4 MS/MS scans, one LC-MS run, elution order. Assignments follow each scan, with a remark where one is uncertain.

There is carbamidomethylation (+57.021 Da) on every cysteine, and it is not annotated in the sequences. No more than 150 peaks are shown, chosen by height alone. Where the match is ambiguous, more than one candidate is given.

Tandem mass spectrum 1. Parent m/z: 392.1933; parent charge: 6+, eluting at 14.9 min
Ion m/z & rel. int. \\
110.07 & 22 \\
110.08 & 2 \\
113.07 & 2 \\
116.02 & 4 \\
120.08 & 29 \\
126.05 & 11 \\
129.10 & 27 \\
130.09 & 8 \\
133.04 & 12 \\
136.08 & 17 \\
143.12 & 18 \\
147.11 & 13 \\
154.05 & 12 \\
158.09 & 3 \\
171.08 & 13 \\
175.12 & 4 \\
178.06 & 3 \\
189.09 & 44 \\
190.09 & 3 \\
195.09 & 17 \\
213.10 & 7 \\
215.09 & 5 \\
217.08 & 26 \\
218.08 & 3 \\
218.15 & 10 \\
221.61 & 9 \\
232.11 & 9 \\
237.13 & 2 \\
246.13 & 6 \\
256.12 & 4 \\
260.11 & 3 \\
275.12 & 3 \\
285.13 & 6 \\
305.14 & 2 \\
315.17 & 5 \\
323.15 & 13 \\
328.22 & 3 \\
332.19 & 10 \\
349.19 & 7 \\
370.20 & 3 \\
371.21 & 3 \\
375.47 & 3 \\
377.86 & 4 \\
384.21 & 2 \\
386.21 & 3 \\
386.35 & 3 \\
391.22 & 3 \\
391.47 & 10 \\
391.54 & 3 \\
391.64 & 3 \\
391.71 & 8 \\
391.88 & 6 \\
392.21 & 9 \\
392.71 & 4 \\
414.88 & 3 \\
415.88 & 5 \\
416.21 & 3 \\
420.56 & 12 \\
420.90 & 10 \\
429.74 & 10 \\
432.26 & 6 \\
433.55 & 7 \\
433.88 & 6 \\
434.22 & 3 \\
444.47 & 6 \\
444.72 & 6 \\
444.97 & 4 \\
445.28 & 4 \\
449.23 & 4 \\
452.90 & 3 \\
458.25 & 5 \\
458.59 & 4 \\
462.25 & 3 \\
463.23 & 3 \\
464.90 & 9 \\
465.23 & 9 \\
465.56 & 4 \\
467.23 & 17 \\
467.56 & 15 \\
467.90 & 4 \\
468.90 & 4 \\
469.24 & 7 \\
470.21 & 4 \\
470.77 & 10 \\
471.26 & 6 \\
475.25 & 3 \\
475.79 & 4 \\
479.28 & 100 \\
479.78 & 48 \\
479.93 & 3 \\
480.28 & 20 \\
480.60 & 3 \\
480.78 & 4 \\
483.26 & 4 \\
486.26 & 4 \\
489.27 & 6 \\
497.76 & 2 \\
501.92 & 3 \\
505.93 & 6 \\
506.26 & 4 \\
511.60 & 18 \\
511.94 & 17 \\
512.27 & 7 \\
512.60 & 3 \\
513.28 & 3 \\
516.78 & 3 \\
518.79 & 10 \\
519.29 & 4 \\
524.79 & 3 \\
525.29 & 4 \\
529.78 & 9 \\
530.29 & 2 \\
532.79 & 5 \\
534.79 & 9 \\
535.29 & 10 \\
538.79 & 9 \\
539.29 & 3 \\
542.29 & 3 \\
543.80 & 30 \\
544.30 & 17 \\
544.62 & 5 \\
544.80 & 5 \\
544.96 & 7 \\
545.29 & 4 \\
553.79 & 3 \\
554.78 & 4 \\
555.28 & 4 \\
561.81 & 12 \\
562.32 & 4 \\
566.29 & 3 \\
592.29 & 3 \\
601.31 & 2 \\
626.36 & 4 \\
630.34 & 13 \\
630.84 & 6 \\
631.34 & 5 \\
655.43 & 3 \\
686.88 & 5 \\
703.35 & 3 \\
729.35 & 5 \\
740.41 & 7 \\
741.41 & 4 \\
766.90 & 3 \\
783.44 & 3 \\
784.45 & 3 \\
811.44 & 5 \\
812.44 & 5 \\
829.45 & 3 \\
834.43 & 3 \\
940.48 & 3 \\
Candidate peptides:
#1 GHQFSCVCLHGDRKPHERK - 0.99
PTMs: only the fixed ones | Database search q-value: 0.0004
What each peak is:
120.08 immonium F
129.10 y1-H2O
110.07 immonium H
511.60 y12³⁺
195.09 b2
511.94 y12³⁺ isotope
630.34 y10²⁺
147.11 y1
323.15 b3
420.56 y10³⁺
133.04 immonium C(cam)
561.81 y9²⁺
420.90 y10³⁺ isotope
130.09 y1-NH3
512.27 y12³⁺ 2nd isotope
544.96 y13³⁺ isotope
630.84 y10²⁺ isotope
432.26 y3
544.62 y13³⁺
686.88 y11²⁺
458.25 y11³⁺
545.29 y13³⁺ 2nd isotope
458.59 y11³⁺ isotope
470.21 b4
475.79 y7²⁺
562.32 y9²⁺ isotope
512.60 y12³⁺ 3rd isotope
766.90 y12²⁺
524.79 y8-NH3²⁺
305.14 b3-H2O

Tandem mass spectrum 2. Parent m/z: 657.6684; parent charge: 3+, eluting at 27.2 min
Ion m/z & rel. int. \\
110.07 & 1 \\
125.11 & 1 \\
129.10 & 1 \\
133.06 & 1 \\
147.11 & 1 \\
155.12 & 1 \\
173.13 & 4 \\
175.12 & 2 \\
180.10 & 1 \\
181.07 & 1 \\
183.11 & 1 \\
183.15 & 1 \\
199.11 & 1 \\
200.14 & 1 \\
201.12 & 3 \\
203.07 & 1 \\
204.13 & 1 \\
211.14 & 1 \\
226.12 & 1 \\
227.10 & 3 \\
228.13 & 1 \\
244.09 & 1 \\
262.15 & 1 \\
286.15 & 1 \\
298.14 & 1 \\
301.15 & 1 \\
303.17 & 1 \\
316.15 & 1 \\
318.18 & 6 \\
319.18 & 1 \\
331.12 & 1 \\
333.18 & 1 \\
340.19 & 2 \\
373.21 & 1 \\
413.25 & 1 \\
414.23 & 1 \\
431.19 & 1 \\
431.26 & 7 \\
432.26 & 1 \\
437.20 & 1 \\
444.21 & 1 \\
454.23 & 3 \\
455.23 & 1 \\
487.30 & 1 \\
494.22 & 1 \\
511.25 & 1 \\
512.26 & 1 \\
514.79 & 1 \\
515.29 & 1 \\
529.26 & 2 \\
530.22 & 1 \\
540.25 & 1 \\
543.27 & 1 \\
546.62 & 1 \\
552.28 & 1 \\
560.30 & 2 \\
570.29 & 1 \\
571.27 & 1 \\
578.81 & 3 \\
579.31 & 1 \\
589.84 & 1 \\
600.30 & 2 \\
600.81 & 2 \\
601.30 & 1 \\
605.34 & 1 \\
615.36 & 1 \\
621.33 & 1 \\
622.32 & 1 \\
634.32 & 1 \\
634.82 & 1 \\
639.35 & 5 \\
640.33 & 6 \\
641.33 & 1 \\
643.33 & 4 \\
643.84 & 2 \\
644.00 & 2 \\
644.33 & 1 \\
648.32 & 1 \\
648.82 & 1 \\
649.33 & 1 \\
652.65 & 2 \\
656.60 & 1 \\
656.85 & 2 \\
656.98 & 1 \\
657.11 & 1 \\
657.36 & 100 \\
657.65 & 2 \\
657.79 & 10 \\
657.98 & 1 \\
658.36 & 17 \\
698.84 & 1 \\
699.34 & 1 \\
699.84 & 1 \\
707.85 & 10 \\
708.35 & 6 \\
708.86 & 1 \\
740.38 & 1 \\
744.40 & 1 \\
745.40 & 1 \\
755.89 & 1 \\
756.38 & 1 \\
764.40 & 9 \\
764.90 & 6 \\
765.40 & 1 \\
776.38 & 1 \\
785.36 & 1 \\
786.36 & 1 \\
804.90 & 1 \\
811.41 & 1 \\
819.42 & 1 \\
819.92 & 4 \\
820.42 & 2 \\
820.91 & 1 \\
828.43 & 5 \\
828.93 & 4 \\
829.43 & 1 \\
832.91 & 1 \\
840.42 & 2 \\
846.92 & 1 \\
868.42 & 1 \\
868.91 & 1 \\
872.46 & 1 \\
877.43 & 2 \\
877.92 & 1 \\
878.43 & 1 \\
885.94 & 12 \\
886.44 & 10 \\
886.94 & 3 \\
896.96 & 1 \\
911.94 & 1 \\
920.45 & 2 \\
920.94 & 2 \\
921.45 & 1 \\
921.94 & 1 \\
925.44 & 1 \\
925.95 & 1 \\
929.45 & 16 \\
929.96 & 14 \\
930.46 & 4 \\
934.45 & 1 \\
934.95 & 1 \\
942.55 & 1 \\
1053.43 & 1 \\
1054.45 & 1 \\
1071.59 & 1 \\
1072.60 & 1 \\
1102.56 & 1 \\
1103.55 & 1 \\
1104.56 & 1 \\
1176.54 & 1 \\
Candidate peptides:
#1 LSDQLEEQRQEQALQR - 0.99
PTMs: none | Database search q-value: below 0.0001
What each peak is:
929.45 y15²⁺
929.96 y15²⁺ isotope
885.94 y14²⁺
886.44 y14²⁺ isotope
707.85 y11²⁺
764.40 y12²⁺
764.90 y12²⁺ isotope
708.35 y11²⁺ isotope
828.43 y13²⁺
930.46 y15²⁺ 2nd isotope
828.93 y13²⁺ isotope
643.33 y10²⁺
173.13 a2
819.92 y13-NH3²⁺
886.94 y14²⁺ 2nd isotope
578.81 y9²⁺
201.12 b2
820.42 y13-NH3²⁺ isotope
920.94 y15-NH3²⁺
175.12 y1
643.84 y10²⁺ isotope
920.45 y15-H2O²⁺
877.43 y14-NH3²⁺
708.86 y11²⁺ 2nd isotope
921.45 y15-NH3²⁺ isotope
444.21 b4
765.40 y12²⁺ 2nd isotope
244.09 int. DQ
819.42 y13-H2O²⁺
699.34 y11-NH3²⁺
579.31 y9²⁺ isotope
514.79 y8²⁺
829.43 y13²⁺ 2nd isotope
615.36 y5
698.84 y11-H2O²⁺
331.12 int. SDQ
872.46 y7
755.89 y12-NH3²⁺
487.30 y4
298.14 b3-H2O
820.91 y13-NH3²⁺ 2nd isotope
316.15 b3
634.32 y10-H2O²⁺
286.15 y2-NH3
644.33 y10²⁺ 2nd isotope
634.82 y10-H2O²⁺ isotope
744.40 y6
756.38 y12-NH3²⁺ isotope
203.07 int. SD
921.94 y15-NH3²⁺ 2nd isotope
699.84 y11-NH3²⁺ isotope
183.11 b2-H2O
303.17 y2
515.29 y8²⁺ isotope

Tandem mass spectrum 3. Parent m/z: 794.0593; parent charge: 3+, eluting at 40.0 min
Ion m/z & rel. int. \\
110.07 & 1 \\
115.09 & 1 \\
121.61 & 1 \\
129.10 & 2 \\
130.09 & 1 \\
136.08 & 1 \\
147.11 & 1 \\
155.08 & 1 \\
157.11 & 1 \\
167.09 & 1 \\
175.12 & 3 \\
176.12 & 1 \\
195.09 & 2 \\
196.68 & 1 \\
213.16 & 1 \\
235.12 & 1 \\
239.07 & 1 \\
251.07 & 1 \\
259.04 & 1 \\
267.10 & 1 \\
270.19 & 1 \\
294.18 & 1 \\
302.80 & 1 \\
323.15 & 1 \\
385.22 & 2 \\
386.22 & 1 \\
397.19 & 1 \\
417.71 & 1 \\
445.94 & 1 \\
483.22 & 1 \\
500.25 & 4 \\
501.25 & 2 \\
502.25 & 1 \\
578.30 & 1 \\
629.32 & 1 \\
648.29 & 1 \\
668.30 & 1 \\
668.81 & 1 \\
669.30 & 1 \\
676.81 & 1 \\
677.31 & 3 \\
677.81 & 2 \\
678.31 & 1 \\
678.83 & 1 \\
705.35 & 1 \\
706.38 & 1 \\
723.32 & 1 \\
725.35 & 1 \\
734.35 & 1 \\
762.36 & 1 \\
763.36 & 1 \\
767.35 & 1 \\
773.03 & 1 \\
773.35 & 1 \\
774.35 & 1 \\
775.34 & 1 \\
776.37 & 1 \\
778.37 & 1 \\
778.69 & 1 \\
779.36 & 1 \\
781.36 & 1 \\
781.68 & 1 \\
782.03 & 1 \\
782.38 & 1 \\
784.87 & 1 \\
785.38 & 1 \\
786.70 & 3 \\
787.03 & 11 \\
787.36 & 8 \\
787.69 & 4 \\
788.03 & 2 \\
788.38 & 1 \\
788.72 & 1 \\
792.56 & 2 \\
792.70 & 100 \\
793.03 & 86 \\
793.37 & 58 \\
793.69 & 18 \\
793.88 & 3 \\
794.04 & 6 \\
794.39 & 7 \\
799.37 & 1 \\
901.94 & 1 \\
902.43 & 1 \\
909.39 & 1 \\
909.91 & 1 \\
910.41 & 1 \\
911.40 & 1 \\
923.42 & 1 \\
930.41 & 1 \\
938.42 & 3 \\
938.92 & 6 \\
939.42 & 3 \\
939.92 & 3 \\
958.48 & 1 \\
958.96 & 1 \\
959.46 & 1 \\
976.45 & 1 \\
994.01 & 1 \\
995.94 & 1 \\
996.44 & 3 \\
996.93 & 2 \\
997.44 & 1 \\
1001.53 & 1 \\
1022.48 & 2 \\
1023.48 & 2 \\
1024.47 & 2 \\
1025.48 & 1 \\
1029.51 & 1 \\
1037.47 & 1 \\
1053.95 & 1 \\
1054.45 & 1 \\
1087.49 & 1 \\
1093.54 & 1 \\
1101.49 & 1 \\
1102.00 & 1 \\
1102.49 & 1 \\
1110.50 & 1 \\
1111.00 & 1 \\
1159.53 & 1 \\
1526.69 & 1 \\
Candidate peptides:
#1 GHQAALGLMEDEQEQAQQLRK - 0.90
PTMs: none | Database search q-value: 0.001
What each peak is:
129.10 y1-H2O
195.09 b2
901.94 y15²⁺
788.38 p-NH3³⁺
910.41 b17-NH3²⁺
110.07 immonium H
147.11 y1
1029.51 y18²⁺
958.48 y16²⁺
130.09 y1-NH3
994.01 y17²⁺
1093.54 y19²⁺
167.09 a2
788.72 p-NH3³⁺ isotope
902.43 y15²⁺ isotope
323.15 b3
909.91 b17-H2O²⁺
578.30 b6
629.32 y10²⁺

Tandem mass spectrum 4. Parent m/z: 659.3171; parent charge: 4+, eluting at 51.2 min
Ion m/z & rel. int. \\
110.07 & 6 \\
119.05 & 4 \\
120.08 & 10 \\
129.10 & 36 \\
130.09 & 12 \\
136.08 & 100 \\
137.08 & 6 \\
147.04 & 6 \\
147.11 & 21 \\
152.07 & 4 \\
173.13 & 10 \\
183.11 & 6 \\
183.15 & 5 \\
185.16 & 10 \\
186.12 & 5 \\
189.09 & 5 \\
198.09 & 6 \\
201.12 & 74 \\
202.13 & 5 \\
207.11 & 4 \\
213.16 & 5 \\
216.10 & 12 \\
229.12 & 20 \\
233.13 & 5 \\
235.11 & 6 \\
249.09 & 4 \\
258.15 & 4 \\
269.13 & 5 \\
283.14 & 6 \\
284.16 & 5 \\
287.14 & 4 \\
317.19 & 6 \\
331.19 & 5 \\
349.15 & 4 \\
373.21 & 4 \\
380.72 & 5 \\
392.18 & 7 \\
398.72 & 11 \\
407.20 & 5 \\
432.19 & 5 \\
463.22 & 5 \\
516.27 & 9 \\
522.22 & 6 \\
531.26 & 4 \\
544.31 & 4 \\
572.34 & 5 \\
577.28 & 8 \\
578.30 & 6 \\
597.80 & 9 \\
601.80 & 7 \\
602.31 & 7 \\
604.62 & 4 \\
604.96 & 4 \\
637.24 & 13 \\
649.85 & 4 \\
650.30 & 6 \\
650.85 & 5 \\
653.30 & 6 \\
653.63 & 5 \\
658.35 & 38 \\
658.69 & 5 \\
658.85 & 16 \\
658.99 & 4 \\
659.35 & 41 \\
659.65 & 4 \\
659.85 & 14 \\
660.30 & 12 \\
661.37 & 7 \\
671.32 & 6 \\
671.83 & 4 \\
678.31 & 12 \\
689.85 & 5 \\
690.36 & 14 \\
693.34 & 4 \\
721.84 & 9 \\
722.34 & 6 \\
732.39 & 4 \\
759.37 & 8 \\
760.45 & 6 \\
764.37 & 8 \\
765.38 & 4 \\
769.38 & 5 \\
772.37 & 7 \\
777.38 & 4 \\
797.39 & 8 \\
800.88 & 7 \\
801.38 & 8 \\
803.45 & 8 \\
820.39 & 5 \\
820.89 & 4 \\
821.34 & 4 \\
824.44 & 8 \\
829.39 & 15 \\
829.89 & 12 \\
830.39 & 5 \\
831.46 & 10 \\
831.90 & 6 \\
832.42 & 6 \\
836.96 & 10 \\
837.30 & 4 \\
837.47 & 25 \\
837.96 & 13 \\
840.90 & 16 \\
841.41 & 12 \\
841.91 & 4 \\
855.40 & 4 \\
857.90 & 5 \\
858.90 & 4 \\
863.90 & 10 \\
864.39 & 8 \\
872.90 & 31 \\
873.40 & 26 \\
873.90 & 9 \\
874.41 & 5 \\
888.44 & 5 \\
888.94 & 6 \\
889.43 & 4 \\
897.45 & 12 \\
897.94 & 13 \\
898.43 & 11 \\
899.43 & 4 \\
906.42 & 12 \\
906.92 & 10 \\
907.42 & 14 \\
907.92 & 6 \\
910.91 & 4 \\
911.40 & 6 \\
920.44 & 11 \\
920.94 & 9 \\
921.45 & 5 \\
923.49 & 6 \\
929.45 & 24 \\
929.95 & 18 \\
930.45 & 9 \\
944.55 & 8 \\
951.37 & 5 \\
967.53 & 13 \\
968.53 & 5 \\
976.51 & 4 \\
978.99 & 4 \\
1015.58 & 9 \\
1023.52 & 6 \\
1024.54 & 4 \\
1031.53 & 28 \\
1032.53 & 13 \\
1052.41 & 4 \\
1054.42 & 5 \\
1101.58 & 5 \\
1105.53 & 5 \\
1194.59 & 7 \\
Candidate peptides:
#1 DLYANTVLSGGTTM[+15.9949]YPGIADRM[+15.9949]QK - 0.50
#2 DLYANTVLSGGTTM[+15.9949]YPGLADRM[+15.9949]QK - 0.50
Mass alone cannot separate the I and L versions.
What each peak is (top candidate):
136.08 immonium Y
201.12 a2
129.10 y1-H2O
872.90 y16²⁺
1031.53 y9
873.40 y16²⁺ isotope
929.45 y17²⁺
147.11 y1
229.12 b2
929.95 y17²⁺ isotope
840.90 y16-CH4SO²⁺
829.39 y15²⁺
967.53 y9-CH4SO
1032.53 y9 isotope
841.41 y16-CH4SO²⁺ isotope
130.09 y1-NH3
897.45 y17-CH4SO²⁺
216.10 int. NT
678.31 b6
829.89 y15²⁺ isotope
920.44 y17-H2O²⁺
863.90 y16-H2O²⁺
185.16 int. VL-CO
873.90 y16²⁺ 2nd isotope
597.80 y10²⁺
930.45 y17²⁺ 2nd isotope
920.94 y17-H2O²⁺ isotope
516.27 y9²⁺
721.84 y12²⁺
797.39 y15-CH4SO²⁺
764.37 y6
759.37 b7-H2O
801.38 y14²⁺ isotope
864.39 y16-H2O²⁺ isotope
800.88 y14²⁺
772.37 y13²⁺
1194.59 y10
392.18 b3
671.32 y11²⁺
198.09 int. NT-H2O
137.08 immonium Y isotope
235.11 int. YA
578.30 y4
722.34 y12²⁺ isotope
830.39 y15²⁺ 2nd isotope
202.13 a2 isotope
269.13 int. ANT-H2O
689.85 y12-CH4SO²⁺
968.53 y9-CH4SO isotope
463.22 b4
213.16 int. VL
820.39 y15-H2O²⁺
207.11 int. YA-CO
258.15 y2-NH3
777.38 b7
841.91 y16-CH4SO²⁺ 2nd isotope
978.99 y18²⁺
287.14 int. ANT
693.34 y5
349.15 int. YAN
820.89 y15-H2O²⁺ isotope

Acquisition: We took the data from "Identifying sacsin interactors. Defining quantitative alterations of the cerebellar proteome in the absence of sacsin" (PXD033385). The study's record names Homo sapiens and Mus musculus. The study asks what sacsin, the protein lost in the neurodegenerative ataxia ARSACS, does in neurons. Endogenous sacsin was immunoprecipitated from SH-SY5Y cells differentiated into neurons, with SACS knockout cells as the negative control, to find its interactors. Label-free proteomics compared cerebella of 5-month-old Sacs knockout and wild-type mice (3 each, each injected twice). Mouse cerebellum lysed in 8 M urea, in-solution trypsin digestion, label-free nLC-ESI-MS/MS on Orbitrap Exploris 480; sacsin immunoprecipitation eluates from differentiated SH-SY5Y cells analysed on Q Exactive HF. Sample details: strain: C57BL/6; material: cerebellum; genotype: wild type; extract: whole tissue lysate (8 M urea); method: Orbitrap Exploris 480. Enzyme used for proteolysis: trypsin. Which fragmentation method? HCD.